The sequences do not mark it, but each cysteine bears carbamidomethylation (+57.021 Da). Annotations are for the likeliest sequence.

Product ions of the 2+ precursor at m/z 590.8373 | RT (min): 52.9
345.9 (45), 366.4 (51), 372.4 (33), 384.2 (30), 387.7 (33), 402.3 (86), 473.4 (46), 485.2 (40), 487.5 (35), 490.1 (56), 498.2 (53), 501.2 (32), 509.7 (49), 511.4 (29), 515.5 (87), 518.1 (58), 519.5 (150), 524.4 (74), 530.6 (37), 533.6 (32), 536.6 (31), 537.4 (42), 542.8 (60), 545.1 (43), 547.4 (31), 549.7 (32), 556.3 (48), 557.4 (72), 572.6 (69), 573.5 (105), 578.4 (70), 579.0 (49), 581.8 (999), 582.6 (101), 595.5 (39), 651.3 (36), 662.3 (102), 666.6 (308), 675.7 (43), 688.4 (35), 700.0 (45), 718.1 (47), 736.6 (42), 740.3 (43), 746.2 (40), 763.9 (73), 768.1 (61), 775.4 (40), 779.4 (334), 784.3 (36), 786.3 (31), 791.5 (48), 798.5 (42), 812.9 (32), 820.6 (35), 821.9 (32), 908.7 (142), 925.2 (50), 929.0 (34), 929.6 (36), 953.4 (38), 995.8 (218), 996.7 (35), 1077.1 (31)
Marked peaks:
519.5,y5
666.6,y6
779.4,y7
908.7,y8
995.8,y9
402.3,b4
515.5,b5
662.3,b6
929.6,b9
384.2,b4-H2O
581.8,precursor-H2O++
996.7,y9 iso1
First choice: NASELFPAVVK(+6)
Reliability: almost certain, 99%
Chemical formula: C48[13C]6H87N13O16
Theoretical neutral mass: 1179.6595 Da
Mass error: +0.5 ppm
Share of listed intensity explained: 51%
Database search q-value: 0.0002
Organism: Mus musculus
Neutral mass: 1179.660 Da
Order not fixed by the main ion series: N1-A2, P7-V9, V10-K11

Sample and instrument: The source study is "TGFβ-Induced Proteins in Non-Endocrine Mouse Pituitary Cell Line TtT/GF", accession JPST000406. Biological source: Mus musculus. Sample details: strain: TtT/GF; material: cultured cells; silac mix: vehicle (light) and TGFβ (heavy); fraction: fraction 9. Digest: trypsin. Recorded on LTQ Orbitrap. Fragment tolerance: 0.5 m/z.